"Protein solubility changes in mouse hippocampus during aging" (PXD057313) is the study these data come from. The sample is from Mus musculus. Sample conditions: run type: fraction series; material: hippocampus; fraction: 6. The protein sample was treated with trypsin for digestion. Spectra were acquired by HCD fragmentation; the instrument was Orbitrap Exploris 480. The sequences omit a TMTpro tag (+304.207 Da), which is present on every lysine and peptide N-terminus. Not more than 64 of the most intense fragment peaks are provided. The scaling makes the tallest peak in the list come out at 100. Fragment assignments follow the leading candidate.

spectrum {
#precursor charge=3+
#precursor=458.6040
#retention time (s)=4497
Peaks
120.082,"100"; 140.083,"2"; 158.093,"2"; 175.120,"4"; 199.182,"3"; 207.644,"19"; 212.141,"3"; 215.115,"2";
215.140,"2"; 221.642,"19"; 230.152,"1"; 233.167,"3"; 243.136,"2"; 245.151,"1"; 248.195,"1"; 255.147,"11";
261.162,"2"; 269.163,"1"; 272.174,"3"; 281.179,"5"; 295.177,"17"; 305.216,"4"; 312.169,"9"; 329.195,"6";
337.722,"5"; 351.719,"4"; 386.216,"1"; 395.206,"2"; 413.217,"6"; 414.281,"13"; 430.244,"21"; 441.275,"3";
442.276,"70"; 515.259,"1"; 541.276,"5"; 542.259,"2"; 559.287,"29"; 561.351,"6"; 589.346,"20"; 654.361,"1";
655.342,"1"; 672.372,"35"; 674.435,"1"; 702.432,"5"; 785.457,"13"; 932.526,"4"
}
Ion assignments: imm. F (120.082) | y1-NH3 (158.093) | y1 (175.120) | IE-CO internal (215.140) | b1^2 (221.642) | FL-CO internal (233.167) | IE internal (243.136) | y2-NH3 (255.147) | FL internal (261.162) | y2 (272.174) | b2^2 (295.177) | intact tag (305.216) | y3-NH3 (312.169) | y3 (329.195) | b3^2 (351.719) | y4-NH3 (413.217) | a1 (414.281) | y4 (430.244) | b1 (442.276) | y5-H2O (541.276) | y5-NH3 (542.259) | y5 (559.287) | a2 (561.351) | b2 (589.346) | y6-H2O (654.361) | y6-NH3 (655.342) | y6 (672.372) | a3 (674.435) | b3 (702.432) | y7 (785.457) | y8 (932.526)
Proposed sequence: HFLIETGPR
Posterior probability: 0.99
Molecular formula: C57[13C]7H101N15[15N]2O16
Share of listed intensity explained: 89%
From protein: Tensin-1 (Tns1, E9Q0S6)
Location: 1679-1687
Precursor neutral mass: 1372.790 Da
Residues whose order the peaks leave open: none